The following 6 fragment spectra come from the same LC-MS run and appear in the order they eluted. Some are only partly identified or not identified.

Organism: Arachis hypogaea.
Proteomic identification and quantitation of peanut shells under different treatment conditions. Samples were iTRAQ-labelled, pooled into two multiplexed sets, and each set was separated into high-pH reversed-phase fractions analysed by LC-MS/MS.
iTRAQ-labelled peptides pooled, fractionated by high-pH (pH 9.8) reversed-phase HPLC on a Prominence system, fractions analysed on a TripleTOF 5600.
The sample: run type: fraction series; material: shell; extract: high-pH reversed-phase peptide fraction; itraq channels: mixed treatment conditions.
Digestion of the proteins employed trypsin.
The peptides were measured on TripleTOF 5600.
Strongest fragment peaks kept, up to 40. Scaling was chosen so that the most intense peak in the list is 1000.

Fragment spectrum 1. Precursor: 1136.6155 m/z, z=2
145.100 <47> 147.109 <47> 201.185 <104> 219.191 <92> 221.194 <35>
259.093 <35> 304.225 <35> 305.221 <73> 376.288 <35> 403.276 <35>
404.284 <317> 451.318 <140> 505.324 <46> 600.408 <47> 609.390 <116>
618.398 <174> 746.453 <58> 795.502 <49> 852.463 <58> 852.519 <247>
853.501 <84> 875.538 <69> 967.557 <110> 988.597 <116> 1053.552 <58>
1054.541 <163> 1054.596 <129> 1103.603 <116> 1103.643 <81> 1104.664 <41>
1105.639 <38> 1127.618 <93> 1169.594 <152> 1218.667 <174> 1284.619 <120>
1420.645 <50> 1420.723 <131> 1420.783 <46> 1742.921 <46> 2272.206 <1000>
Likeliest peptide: [iTRAQ8plex]-VTIQEIDNSN[Deamidated]GSVSAK[iTRAQ8plex] selected as M+1 - 70%; else [iTRAQ8plex]-VTIQEIDN[Deamidated]SNGSVSAK[iTRAQ8plex] selected as M+1 - 15%
Species: Arachis hypogaea
Annotated peaks, taking the likeliest candidate:
145.100 <47> [none] 147.109 <47> [none] 201.185 <104> [none] 219.191 <92> [none] 221.194 <35> [none]
259.093 <35> [none] 304.225 <35> [none] 305.221 <73> [none] 376.288 <35> [a1] 403.276 <35> [none]
404.284 <317> [b1] 451.318 <140> [y1] 505.324 <46> [b2] 600.408 <47> [b3-H2O] 609.390 <116> [y3]
618.398 <174> [none] 746.453 <58> [none] 795.502 <49> [y5] 852.463 <58> [none] 852.519 <247> [y6]
853.501 <84> [none] 875.538 <69> [none] 967.557 <110> [y7] 988.597 <116> [b6] 1053.552 <58> [none]
1054.541 <163> [none] 1054.596 <129> [y8] 1103.603 <116> [none] 1103.643 <81> [b7] 1104.664 <41> [none]
1105.639 <38> [none] 1127.618 <93> [parent-NH3++] 1169.594 <152> [none] 1218.667 <174> [none] 1284.619 <120> [none]
1420.645 <50> [none] 1420.723 <131> [none] 1420.783 <46> [none] 1742.921 <46> [none] 2272.206 <1000> [none]

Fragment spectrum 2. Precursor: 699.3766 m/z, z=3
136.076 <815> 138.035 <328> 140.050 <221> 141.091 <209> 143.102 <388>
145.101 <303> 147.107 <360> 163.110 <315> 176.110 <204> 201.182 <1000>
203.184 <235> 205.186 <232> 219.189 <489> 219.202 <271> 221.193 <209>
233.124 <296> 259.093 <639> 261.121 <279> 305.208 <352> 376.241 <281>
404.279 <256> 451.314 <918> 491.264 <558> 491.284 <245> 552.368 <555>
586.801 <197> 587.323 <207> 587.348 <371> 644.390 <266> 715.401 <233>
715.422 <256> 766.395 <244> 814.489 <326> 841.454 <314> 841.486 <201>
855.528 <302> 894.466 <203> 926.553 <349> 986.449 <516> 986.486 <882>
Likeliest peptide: [iTRAQ8plex]-AN[Deamidated]STSYGLAAGVFTK[iTRAQ8plex] - 95%
Theoretical neutral mass: 2095.1411 Da
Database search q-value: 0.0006
Species: Arachis hypogaea
Annotated peaks:
136.076 <815> [imm Y] 138.035 <328> [none] 140.050 <221> [none] 141.091 <209> [none] 143.102 <388> [none]
145.101 <303> [none] 147.107 <360> [none] 163.110 <315> [none] 176.110 <204> [none] 201.182 <1000> [none]
203.184 <235> [none] 205.186 <232> [none] 219.189 <489> [none] 219.202 <271> [none] 221.193 <209> [none]
233.124 <296> [none] 259.093 <639> [none] 261.121 <279> [none] 305.208 <352> [none] 376.241 <281> [none]
404.279 <256> [none] 451.314 <918> [y1] 491.264 <558> [none] 491.284 <245> [b2] 552.368 <555> [y2]
586.801 <197> [none] 587.323 <207> [none] 587.348 <371> [none] 644.390 <266> [none] 715.401 <233> [none]
715.422 <256> [none] 766.395 <244> [b5] 814.489 <326> [none] 841.454 <314> [none] 841.486 <201> [none]
855.528 <302> [y5] 894.466 <203> [none] 926.553 <349> [y6] 986.449 <516> [none] 986.486 <882> [b7]

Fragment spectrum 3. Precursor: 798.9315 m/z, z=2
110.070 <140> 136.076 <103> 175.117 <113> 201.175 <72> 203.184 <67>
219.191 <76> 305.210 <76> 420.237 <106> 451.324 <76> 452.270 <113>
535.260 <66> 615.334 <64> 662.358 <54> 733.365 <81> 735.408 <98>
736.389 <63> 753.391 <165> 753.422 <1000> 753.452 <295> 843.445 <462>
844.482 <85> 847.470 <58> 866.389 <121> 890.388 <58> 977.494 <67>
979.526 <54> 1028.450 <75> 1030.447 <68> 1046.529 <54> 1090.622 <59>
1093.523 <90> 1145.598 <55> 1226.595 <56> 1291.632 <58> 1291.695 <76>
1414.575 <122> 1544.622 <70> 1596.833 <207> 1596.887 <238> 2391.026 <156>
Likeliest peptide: [iTRAQ8plex]-FYIDPPGLVDR selected as M+1 - 35%
Annotated peaks:
110.070 <140> [none] 136.076 <103> [imm Y] 175.117 <113> [y1] 201.175 <72> [none] 203.184 <67> [none]
219.191 <76> [none] 305.210 <76> [cleaved tag] 420.237 <106> [none] 451.324 <76> [none] 452.270 <113> [none]
535.260 <66> [none] 615.334 <64> [b2] 662.358 <54> [none] 733.365 <81> [none] 735.408 <98> [y7-H2O]
736.389 <63> [y7-NH3] 753.391 <165> [none] 753.422 <1000> [y7] 753.452 <295> [none] 843.445 <462> [b4]
844.482 <85> [none] 847.470 <58> [none] 866.389 <121> [none] 890.388 <58> [none] 977.494 <67> [none]
979.526 <54> [none] 1028.450 <75> [none] 1030.447 <68> [none] 1046.529 <54> [none] 1090.622 <59> [none]
1093.523 <90> [none] 1145.598 <55> [none] 1226.595 <56> [none] 1291.632 <58> [none] 1291.695 <76> [none]
1414.575 <122> [none] 1544.622 <70> [none] 1596.833 <207> [none] 1596.887 <238> [none] 2391.026 <156> [none]

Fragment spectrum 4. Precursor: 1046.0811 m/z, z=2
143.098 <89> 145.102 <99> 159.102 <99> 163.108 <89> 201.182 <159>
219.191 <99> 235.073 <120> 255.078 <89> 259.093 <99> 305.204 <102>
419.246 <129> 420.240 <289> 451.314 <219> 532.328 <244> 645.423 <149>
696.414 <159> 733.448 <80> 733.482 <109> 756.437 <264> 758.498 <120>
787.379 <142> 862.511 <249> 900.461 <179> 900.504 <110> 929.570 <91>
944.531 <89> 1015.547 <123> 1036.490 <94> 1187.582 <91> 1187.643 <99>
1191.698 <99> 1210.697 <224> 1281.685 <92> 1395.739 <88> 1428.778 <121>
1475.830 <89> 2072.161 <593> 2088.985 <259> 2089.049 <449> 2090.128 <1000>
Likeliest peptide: [iTRAQ8plex]-N[Deamidated]YGFLPLIGDGSTK[iTRAQ8plex] - 70%
Annotated peaks:
143.098 <89> [none] 145.102 <99> [none] 159.102 <99> [none] 163.108 <89> [none] 201.182 <159> [none]
219.191 <99> [none] 235.073 <120> [none] 255.078 <89> [none] 259.093 <99> [none] 305.204 <102> [none]
419.246 <129> [none] 420.240 <289> [b1] 451.314 <219> [y1] 532.328 <244> [none] 645.423 <149> [none]
696.414 <159> [y4] 733.448 <80> [none] 733.482 <109> [none] 756.437 <264> [none] 758.498 <120> [none]
787.379 <142> [b4] 862.511 <249> [none] 900.461 <179> [b5] 900.504 <110> [none] 929.570 <91> [none]
944.531 <89> [none] 1015.547 <123> [none] 1036.490 <94> [none] 1187.582 <91> [none] 1187.643 <99> [none]
1191.698 <99> [y9] 1210.697 <224> [none] 1281.685 <92> [none] 1395.739 <88> [b10] 1428.778 <121> [none]
1475.830 <89> [none] 2072.161 <593> [none] 2088.985 <259> [none] 2089.049 <449> [none] 2090.128 <1000> [none]

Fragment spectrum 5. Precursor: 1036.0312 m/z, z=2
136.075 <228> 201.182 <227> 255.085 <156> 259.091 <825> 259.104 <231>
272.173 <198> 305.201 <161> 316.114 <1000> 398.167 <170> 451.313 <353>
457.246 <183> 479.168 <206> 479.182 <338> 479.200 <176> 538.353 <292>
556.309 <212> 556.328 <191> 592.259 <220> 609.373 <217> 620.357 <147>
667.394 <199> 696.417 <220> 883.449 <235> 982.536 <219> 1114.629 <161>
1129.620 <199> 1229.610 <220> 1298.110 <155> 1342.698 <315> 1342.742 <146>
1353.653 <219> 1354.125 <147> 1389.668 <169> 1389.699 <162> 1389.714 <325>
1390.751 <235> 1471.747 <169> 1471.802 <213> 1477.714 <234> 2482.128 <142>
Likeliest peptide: AGELSAAELDNLMTVVANPR - 85%
Theoretical neutral mass: 2070.0416 Da
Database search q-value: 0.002
Annotated peaks:
136.075 <228> [none] 201.182 <227> [none] 255.085 <156> [none] 259.091 <825> [none] 259.104 <231> [none]
272.173 <198> [y2] 305.201 <161> [none] 316.114 <1000> [none] 398.167 <170> [none] 451.313 <353> [none]
457.246 <183> [y4] 479.168 <206> [none] 479.182 <338> [none] 479.200 <176> [none] 538.353 <292> [none]
556.309 <212> [none] 556.328 <191> [y5] 592.259 <220> [none] 609.373 <217> [none] 620.357 <147> [none]
667.394 <199> [none] 696.417 <220> [none] 883.449 <235> [none] 982.536 <219> [y9-H2O] 1114.629 <161> [none]
1129.620 <199> [none] 1229.610 <220> [y11] 1298.110 <155> [none] 1342.698 <315> [y12] 1342.742 <146> [none]
1353.653 <219> [none] 1354.125 <147> [none] 1389.668 <169> [none] 1389.699 <162> [none] 1389.714 <325> [none]
1390.751 <235> [none] 1471.747 <169> [y13] 1471.802 <213> [none] 1477.714 <234> [none] 2482.128 <142> [none]

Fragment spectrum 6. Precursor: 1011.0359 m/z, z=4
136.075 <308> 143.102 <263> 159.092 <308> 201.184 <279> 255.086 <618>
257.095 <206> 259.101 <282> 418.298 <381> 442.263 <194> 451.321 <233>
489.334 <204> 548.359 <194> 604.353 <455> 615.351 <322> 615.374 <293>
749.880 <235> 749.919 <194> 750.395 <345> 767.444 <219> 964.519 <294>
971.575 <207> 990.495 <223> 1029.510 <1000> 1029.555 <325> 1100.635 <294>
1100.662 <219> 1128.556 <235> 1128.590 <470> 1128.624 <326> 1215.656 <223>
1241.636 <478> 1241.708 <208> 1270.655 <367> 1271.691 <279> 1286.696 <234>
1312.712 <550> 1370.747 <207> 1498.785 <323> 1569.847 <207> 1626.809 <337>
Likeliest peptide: [iTRAQ8plex]-IADYFDVIAGTSTGGLITAMLGAPDAN[Deamidated]ANNPRPK[iTRAQ8plex] - 80%; else [iTRAQ8plex]-IADYFDVIAGTSTGGLITAMLGAPDANAN[Deamidated]NPRPK[iTRAQ8plex] - 5%
The peaks do not settle the modification site.
Species: Arachis hypogaea
Annotated peaks, taking the likeliest candidate:
136.075 <308> [imm Y] 143.102 <263> [none] 159.092 <308> [none] 201.184 <279> [none] 255.086 <618> [none]
257.095 <206> [none] 259.101 <282> [none] 418.298 <381> [b1] 442.263 <194> [none] 451.321 <233> [y1]
489.334 <204> [b2] 548.359 <194> [none] 604.353 <455> [b3] 615.351 <322> [none] 615.374 <293> [none]
749.880 <235> [none] 749.919 <194> [none] 750.395 <345> [none] 767.444 <219> [none] 964.519 <294> [none]
971.575 <207> [none] 990.495 <223> [none] 1029.510 <1000> [b6] 1029.555 <325> [none] 1100.635 <294> [y7]
1100.662 <219> [none] 1128.556 <235> [none] 1128.590 <470> [b7] 1128.624 <326> [none] 1215.656 <223> [y8]
1241.636 <478> [none] 1241.708 <208> [none] 1270.655 <367> [none] 1271.691 <279> [none] 1286.696 <234> [y9]
1312.712 <550> [b9] 1370.747 <207> [none] 1498.785 <323> [y11] 1569.847 <207> [y12] 1626.809 <337> [none]